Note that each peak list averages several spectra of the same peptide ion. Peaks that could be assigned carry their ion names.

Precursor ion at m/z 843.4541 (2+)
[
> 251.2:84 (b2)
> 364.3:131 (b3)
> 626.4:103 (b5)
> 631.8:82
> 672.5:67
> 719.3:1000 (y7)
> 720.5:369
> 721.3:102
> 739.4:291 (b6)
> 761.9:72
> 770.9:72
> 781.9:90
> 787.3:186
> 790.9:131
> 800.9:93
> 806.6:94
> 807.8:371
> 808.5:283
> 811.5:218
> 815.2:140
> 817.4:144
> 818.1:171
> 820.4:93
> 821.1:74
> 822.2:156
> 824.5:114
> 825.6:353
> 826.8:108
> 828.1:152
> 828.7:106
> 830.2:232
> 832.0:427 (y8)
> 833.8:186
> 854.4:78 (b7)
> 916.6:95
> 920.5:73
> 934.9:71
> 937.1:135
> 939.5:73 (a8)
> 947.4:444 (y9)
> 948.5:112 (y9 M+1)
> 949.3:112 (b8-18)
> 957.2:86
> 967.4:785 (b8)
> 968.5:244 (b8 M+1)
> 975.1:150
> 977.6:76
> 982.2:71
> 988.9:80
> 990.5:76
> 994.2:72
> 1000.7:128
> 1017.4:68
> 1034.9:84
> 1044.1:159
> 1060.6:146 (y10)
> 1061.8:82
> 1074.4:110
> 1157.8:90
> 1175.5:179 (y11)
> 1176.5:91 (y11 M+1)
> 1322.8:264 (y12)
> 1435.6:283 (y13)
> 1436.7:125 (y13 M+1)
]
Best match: IHLFDIDIPGGVSFR, probability 0.99
Formula: C79H120N20O21 | Matched intensity: 45% | Protein match: Hydrolase C26A3.11 (SPAC26A3.11, Q10166) | Species: Schizosaccharomyces pombe | Residues whose order the peaks leave open: I1-H2, P9-R15

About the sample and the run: Organism(s): Schizosaccharomyces pombe. Fragmented using CID. Fragment masses are of low resolution, good to about 0.5 m/z.